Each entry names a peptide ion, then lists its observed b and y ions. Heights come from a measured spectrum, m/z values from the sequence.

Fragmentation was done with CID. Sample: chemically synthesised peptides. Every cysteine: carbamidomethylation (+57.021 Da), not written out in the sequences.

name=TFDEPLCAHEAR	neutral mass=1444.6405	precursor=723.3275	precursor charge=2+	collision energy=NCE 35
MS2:
246.16|91 y2
249.12|49 b2
364.15|133 b3
372.17|10 y6++
375.20|58 y3
428.71|12 y7++
477.23|291 y8++
493.19|108 b4
512.26|157 y4
541.76|107 y9++
583.29|148 y5
590.25|21 b5
599.27|265 y10++
600.75|78 b10++
636.27|7 b11++
672.80|71 y11++
703.33|29 b6
743.33|173 y6
856.41|82 y7
863.36|30 b7
934.40|30 b8
953.46|1000 y8
1071.46|64 b9
1082.50|73 y9
1197.53|178 y10
1200.50|145 b10
1271.54|48 b11
END

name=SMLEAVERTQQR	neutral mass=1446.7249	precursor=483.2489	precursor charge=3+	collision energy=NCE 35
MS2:
152.09|1 y2++
175.12|3 y1
216.12|14 y3++
219.08|115 b2
303.18|6 y2
332.16|34 b3
409.22|45 y6++
431.24|8 y3
458.73|57 b8++
458.75|57 y7++
461.21|23 b4
494.27|75 y8++
509.26|3 b9++
532.24|16 b5
532.28|16 y4
558.79|180 y9++
573.28|7 b10++
615.33|1000 y10++
631.31|6 b6
637.31|4 b11++
680.85|18 y11++
688.38|6 y5
760.35|2 b7
817.43|1 y6
END

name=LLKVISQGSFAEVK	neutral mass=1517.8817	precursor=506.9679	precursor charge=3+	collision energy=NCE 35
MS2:
147.11|7 y1
178.14|1 b3++
188.12|1 y3++
227.18|114 b2
246.18|97 y2
284.22|7 b5++
297.17|38 y5++
327.73|23 b6++
340.68|30 y6++
355.27|19 b3
369.20|67 y7++
375.22|29 y3
391.76|72 b7++
420.27|38 b8++
433.22|54 y8++
446.26|123 y4
454.34|39 b4
463.79|67 b9++
476.74|119 y9++
533.28|11 y10++
537.32|17 b10++
567.42|150 b5
572.84|18 b11++
582.82|42 y11++
593.33|176 y5
646.86|1000 y12++
654.45|73 b6
680.36|97 y6
686.90|23 b13++
703.41|171 y13++
737.38|324 y7
782.51|40 b7
839.53|18 b8
865.44|11 y8
926.57|13 b9
952.47|9 y9
1065.56|2 y10
1073.64|1 b10
1144.67|1 b11
1164.63|3 y11
1273.72|1 b12
END

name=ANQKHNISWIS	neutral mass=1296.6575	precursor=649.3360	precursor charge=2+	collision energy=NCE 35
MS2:
186.09|3 b2
219.13|26 y2
290.15|1 b5++
314.15|24 b3
347.17|6 b6++
403.72|27 b7++
405.21|21 y3
428.72|2 y7++
442.24|11 b4
447.23|28 b8++
492.25|31 y4
540.27|547 b9++
556.80|52 y9++
579.30|124 b5
596.81|1000 b10++
605.33|42 y5
613.82|43 y10++
693.34|41 b6
719.37|12 y6
806.43|302 b7
856.43|39 y7
893.46|108 b8
984.53|29 y8
1079.54|65 b9
1112.58|7 y9
1192.62|1 b10
END

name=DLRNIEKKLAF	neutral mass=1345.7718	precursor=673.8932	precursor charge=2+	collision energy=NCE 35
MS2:
229.12|3 b2
237.12|5 y2
350.21|10 y3
368.22|4 y6++
371.20|7 b6++
385.22|20 b3
424.77|15 y7++
435.25|9 b7++
478.30|75 y4
481.79|23 y8++
499.26|226 b4
499.29|226 b8++
555.84|464 b9++
559.84|31 y9++
591.35|1000 b10++
606.40|79 y5
612.35|54 b5
616.38|434 y10++
735.44|11 y6
741.39|226 b6
848.52|6 y7
869.48|217 b7
962.57|13 y8
997.58|92 b8
1110.66|7 b9
1118.67|2 y9
1181.70|3 b10
1231.75|1 y10
END

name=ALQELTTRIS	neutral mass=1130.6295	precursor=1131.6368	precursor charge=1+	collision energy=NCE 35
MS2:
375.24|11 y3
442.23|43 b4
476.28|20 y4
555.31|62 b5
577.33|19 y5
656.36|39 b6
690.41|302 y6
757.41|24 b7
819.46|47 y7
913.51|1000 b8
947.52|41 y8
1026.59|758 b9
1060.60|20 y9
END

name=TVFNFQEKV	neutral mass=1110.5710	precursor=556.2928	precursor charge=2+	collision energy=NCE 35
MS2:
201.12|214 b2
246.18|46 y2
252.14|1 y4++
325.68|1 y5++
348.19|47 b3
375.22|41 y3
382.70|1 y6++
456.23|306 y7++
462.23|37 b4
497.75|201 b8++
503.28|43 y4
505.77|14 y8++
609.30|43 b5
650.35|63 y5
737.36|38 b6
764.39|164 y6
866.40|108 b7
911.46|1000 y7
994.50|41 b8
1010.53|3 y8
END

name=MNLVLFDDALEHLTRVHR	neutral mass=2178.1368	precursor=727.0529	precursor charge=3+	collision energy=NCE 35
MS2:
246.09|94 b2
284.18|1 y4++
312.18|2 y2
334.70|3 y5++
359.17|137 b3
391.24|5 y6++
411.25|4 y3
458.24|69 b4
459.77|24 y7++
524.29|18 y8++
567.35|3 y4
571.33|42 b5
580.84|15 y9++
616.35|55 y10++
668.40|5 y5
673.87|41 y11++
718.40|67 b6
731.38|2 y12++
756.38|2 b13++
804.92|520 y13++
833.42|8 b7
861.46|1000 y14++
884.96|6 b15++
910.99|559 y15++
918.54|8 y7
934.49|3 b16++
948.45|8 b8
967.53|360 y16++
1003.02|18 b17++
1019.49|3 b9
1024.56|118 y17++
1047.58|1 y8
1132.57|1 b10
1160.66|1 y9
1261.61|2 b11
1511.76|1 b13
END